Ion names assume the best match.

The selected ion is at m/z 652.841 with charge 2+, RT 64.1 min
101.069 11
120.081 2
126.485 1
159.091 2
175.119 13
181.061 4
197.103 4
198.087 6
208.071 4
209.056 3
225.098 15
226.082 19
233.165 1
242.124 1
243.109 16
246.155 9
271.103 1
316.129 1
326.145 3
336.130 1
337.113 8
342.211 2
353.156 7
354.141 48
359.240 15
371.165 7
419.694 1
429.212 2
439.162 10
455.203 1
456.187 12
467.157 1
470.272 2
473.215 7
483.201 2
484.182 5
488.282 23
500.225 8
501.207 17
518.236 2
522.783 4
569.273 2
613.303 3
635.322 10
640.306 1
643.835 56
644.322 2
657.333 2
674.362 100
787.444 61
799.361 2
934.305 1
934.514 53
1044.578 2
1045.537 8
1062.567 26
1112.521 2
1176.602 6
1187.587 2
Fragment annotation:
175.12	y1 +R
246.16	y2 +A
359.24	y3 +L
488.28	y4 +E
674.36	y5 +W
787.44	y6 +I
934.51	y7 +F
1062.57	y8 +Q
243.11	b2 +QN
371.17	b3 +Q
518.24	b4 +F
342.21	y3-NH3
470.27	y4-H2O
657.33	y5-NH3
1045.54	y8-NH3
522.78	y8-H2O^2+
225.10	b2-H2O
226.08	b2-NH3
353.16	b3-H2O
354.14	b3-NH3
500.23	b4-H2O
501.21	b4-NH3
613.30	b5-H2O
101.07	a1
643.84	prec-H2O^2+
644.32	prec-NH3^2+
316.13	WE internal
429.21	IWE internal
120.08	immonium F
159.09	immonium W
Peptide matches:
1. QNQFIWELAR, 99%
Modified residues: none
Formula: C60H89N17O16
Backbone bonds with an ion: 8 of 9
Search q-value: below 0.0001
Species: Sordaria macrospora
Precursor neutral mass: 1303.667 Da
Specificity: one end was not made by the enzyme
Order not fixed by the main ion series: Q1-N2

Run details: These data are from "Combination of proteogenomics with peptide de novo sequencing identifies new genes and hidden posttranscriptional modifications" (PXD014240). Sample: Sordaria macrospora. The sample: strain: R19027 (wild type); genotype: wild type; genome: PRJNA391581; material: mycelium; time: 7 days; medium: BMM liquid medium; method: trypsin digestion, pH 8. The enzyme used for digestion was trypsin.